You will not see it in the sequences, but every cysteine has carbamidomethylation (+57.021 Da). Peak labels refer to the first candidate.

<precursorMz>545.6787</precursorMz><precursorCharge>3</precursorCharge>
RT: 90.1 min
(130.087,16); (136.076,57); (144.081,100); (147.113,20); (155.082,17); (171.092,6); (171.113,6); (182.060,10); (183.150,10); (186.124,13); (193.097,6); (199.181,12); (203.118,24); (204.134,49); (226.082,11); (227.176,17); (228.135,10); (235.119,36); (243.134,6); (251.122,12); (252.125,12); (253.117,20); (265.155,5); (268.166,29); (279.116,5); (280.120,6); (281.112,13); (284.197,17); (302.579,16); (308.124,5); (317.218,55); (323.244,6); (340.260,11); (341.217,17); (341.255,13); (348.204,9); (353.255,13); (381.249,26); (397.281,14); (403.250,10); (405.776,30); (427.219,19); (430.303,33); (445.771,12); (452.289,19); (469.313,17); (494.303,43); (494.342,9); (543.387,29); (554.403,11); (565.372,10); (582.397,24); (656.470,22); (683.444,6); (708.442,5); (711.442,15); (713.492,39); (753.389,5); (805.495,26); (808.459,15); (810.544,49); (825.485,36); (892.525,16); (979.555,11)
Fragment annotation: 130.087 [y1-NH3]; 147.113 [y1]; 155.082 [int PG]; 171.113 [int GL]; 186.124 [y2-H2O]; 199.181 [int LL-CO]; 204.134 [y2]; 227.176 [int LL]; 228.135 [int VQ]; 243.134 [int IE]; 268.166 [int PGL]; 284.197 [int GLL]; 317.218 [y3]; 323.244 [b3-H2O]; 340.260 [int LLI]; 341.217 [int LVQ]; 341.255 [b3]; 381.249 [int PGLL]; 397.281 [int GLLI]; 405.776 [y8++]; 430.303 [y4]; 452.289 [b4-NH3]; 469.313 [b4]; 543.387 [y5]; 554.403 [a5]; 565.372 [b5-NH3]; 582.397 [b5]; 656.470 [y6]; 683.444 [a6]; 711.442 [b6]; 713.492 [y7]; 808.459 [b7-NH3]; 810.544 [y8]; 825.485 [b7]; 979.555 [b9]
Ranking:
1. KLVQIENPGLLILGK (0.99)
Modified residues: none; Elemental formula: C76H135N19O20; Monoisotopic mass: 1634.0131 Da; Share of listed intensity explained: 58%; Protein's organism: Cajanus cajan

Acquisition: In terms of species, the sample is from Cajanus cajan. The sample: material: leaf. The peptides come from proteins digested with trypsin. Which instrument? Q Exactive HF.